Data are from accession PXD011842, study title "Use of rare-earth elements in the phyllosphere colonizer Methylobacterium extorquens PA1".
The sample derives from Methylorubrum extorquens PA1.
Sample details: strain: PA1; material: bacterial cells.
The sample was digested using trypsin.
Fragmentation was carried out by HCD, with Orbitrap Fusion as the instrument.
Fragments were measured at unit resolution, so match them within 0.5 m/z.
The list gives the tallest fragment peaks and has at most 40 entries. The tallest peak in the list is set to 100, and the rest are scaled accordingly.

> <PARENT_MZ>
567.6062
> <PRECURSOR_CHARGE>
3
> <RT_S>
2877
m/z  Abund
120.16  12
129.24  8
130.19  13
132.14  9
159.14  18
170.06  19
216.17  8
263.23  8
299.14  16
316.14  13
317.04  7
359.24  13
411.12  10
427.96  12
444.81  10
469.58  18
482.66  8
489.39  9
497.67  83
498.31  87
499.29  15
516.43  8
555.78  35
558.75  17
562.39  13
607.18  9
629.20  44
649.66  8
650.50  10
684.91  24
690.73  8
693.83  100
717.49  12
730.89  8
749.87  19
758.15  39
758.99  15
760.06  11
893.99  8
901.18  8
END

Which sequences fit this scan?
WEEFDGPPVERPSR
Confidence in the match: 0.99
Alternatives: n/a

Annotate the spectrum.
120.16 (imm F); 159.14 (imm W); 316.14 (b2); 359.24 (y3); 469.58 (y8²⁺); 497.67 (y9²⁺); 555.78 (y10²⁺); 629.20 (y11²⁺); 693.83 (y12²⁺); 758.15 (y13²⁺)

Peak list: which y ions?
y3, y8, y9, y10, y11, y12 and y13.

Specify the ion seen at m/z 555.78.
Ion: y10²⁺. m/z: 555.78. Corresponds to the last 10 residues (DGPPVERPSR), charge 2+.

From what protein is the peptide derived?
Blue-light-activated histidine kinase (KEC54_04370, A0AAX3WK05), residues 432 to 445 (not unique: other genes encoding it, 2).